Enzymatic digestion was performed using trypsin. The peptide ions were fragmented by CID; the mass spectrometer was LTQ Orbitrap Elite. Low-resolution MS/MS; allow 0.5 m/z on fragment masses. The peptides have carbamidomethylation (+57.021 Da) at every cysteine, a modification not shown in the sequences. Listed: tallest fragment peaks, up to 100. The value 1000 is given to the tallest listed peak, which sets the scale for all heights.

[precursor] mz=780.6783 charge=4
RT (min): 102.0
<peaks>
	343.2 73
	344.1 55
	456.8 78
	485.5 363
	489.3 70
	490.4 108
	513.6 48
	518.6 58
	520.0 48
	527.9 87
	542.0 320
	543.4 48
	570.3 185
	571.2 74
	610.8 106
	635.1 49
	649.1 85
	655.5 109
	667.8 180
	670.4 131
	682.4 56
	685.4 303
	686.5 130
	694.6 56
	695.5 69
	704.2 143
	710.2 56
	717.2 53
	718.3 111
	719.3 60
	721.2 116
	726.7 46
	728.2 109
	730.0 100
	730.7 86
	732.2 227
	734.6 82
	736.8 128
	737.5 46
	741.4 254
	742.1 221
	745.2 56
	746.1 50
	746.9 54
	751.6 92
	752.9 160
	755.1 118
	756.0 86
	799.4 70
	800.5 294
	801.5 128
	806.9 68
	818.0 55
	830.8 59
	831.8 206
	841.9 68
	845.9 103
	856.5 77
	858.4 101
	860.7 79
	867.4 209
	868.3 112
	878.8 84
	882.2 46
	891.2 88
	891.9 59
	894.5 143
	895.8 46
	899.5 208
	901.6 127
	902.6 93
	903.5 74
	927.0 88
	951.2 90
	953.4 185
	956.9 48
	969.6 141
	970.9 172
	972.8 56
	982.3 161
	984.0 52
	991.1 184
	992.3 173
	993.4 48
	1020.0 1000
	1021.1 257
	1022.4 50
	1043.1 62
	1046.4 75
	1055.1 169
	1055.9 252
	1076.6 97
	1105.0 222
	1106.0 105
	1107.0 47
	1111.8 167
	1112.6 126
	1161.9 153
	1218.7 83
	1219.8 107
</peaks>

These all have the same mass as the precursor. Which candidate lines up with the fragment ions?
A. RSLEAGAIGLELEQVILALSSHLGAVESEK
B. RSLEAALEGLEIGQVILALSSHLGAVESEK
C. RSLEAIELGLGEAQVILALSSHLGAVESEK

Option: C; peptide: RSLEAIELGLGEAQVILALSSHLGAVESEK. b and y ions matched: 17 for A, 15 for B and 22 for C.

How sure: confident
Peak identities: b9^2 or y9^2 (485.5), b10^2 (542.0), b11^2 (570.3), b6 or b13^2 (670.4), b14^2 (734.6), b7 (799.4), y17^2 (891.2), b8-18 (894.5), y9 or b9 (969.6), y19^2 (991.1), y20^2 (1020.0), y22^2 (1105.0)